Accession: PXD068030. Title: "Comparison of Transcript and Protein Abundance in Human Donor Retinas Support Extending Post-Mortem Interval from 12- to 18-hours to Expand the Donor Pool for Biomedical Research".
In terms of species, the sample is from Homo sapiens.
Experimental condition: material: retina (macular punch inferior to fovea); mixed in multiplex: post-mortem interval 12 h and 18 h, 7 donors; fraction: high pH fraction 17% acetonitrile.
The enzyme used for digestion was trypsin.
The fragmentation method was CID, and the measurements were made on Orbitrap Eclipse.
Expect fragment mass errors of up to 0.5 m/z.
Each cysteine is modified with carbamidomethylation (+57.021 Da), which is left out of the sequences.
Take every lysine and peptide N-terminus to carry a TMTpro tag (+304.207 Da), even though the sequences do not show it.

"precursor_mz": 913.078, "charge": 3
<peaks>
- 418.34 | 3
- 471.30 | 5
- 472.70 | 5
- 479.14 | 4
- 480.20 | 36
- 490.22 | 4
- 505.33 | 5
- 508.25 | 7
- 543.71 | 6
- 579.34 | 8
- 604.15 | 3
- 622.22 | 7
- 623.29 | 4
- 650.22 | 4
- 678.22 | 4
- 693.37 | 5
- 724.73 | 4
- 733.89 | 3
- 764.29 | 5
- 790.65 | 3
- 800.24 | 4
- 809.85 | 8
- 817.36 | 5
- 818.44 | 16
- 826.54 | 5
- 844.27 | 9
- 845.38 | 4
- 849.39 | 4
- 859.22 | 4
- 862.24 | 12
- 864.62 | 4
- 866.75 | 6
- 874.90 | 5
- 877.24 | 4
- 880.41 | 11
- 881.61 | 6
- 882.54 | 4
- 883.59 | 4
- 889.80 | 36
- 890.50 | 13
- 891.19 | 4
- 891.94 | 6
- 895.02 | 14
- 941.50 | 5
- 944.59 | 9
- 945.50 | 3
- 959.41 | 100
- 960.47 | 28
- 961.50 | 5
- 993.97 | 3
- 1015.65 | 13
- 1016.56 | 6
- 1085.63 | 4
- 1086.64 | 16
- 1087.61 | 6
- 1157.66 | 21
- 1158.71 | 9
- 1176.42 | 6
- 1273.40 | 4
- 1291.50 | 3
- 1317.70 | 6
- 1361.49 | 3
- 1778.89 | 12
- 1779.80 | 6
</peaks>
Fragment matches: 490.22 [y(4)], 650.22 [y(5)], 959.41 [y(8)], 480.20 [y(8)++], 1176.42 [y(10)], 1291.50 [y(11)], 826.54 [y(14)++], 418.34 [b(1)], 505.33 [b(2)], 944.59 [b(6)], 1015.65 [b(7)], 1086.64 [b(8)], 1157.66 [b(9)], 579.34 [b(9)++], 1317.70 [b(10)], 809.85 [b(13)++], 1778.89 [b(14)], 889.80 [b(14)++], 941.50 [y(8)-H2O], 862.24 [y(7) or y(15)++], 945.50 [b(6) iso1], 960.47 [y(8) iso1], 1016.56 [b(7) iso1], 1087.61 [b(8) iso1], 1158.71 [b(9) iso1], 1779.80 [b(14) iso1]
Likeliest peptide: LSPENVAAACEDGCPPDCDSLR
ID confidence: 99%
Modified residues: only the fixed ones
Molecular formula: C104[13C]7H178N30[15N]2O42S3
Share of listed intensity explained: 64%
Backbone bonds with an ion: 13 of 21
Source protein: Rod cGMP-specific 3',5'-cyclic phosphodiesterase subunit beta (PDE6B, P35913)
Residues: 27-48
Organism: Homo sapiens
Neutral mass: 2736.212 Da
Residues the ladder does not order: P3-V6, P15-D17, D19-R22